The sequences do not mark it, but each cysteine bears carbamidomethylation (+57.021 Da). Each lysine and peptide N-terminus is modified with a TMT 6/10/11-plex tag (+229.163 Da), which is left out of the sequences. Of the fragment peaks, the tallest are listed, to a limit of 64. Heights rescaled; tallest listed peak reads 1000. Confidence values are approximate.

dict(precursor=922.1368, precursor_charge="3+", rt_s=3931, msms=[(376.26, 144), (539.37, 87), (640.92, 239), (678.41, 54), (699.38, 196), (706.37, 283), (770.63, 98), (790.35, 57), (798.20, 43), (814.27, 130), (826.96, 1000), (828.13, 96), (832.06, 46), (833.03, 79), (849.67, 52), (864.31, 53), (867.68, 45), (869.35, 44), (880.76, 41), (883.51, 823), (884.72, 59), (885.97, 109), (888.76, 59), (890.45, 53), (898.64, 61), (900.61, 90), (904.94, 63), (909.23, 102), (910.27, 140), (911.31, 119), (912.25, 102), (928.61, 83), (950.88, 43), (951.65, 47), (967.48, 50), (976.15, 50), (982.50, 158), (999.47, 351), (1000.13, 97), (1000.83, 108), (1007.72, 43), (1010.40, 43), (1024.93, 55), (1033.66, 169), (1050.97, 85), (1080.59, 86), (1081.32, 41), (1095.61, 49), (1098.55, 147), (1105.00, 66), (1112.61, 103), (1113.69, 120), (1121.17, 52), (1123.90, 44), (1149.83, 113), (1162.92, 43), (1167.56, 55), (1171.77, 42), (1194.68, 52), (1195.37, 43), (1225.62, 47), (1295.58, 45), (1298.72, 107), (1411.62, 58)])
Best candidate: METSGESFSLLQLIANDCYK (confidence 99%)
Molecular formula: C115[13C]8H196N26[15N]2O39S2; Precursor mass error: +0.7 ppm; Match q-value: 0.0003; Protein's organism: Homo sapiens; Neutral mass: 2763.389 Da; Residues the ladder does not order: M1-S4, G5-E6, S7-F8
Marked peaks: {"y1 +K": 376.26, "y2 +Y": 539.37, "y3 +C": 699.38, "y4 +D": 814.27, "y5 +N": 928.61, "y6 +A": 999.47, "y7 +I": 1112.61, "y8 +L": 1225.62, "y11++ +LLQ": 790.35, "b4": 678.41, "b6 +GE": 864.31, "b8 +SF": 1098.55, "b10 +SL": 1298.72, "b11 +L": 1411.62, "b11++": 706.37, "b12++ +Q": 770.63, "b13++ +L": 826.96, "b14++ +I": 883.51, "b16++ +AN": 976.15, "b17++ +D": 1033.66, "b18++ +C": 1113.69, "y6-NH3": 982.50, "y7-NH3": 1095.61, "y13-H2O++": 898.64, "b8-H2O": 1080.59, "b9-H2O": 1167.56, "b10-H2O++": 640.92}

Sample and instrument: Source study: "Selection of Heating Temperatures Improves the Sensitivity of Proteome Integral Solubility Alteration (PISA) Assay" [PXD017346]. Species sampled: Homo sapiens. The study evaluates how the choice of heating temperatures affects the sensitivity of the proteome integral solubility alteration (PISA) thermal shift assay. Human cell line lysate was treated with a ligand (here 10 mM NAD) or control, heated at selected temperatures (52 and 54 °C), and the soluble fractions were compared by TMT-based quantitative proteomics. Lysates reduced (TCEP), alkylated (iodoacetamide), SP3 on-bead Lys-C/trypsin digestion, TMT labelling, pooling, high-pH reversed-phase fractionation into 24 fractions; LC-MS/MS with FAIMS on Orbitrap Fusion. The sample: material: cell line lysate. The enzyme used for digestion was trypsin. Spectra were recorded on Orbitrap Fusion using CID fragmentation. Expect fragment mass errors of up to 0.5 m/z.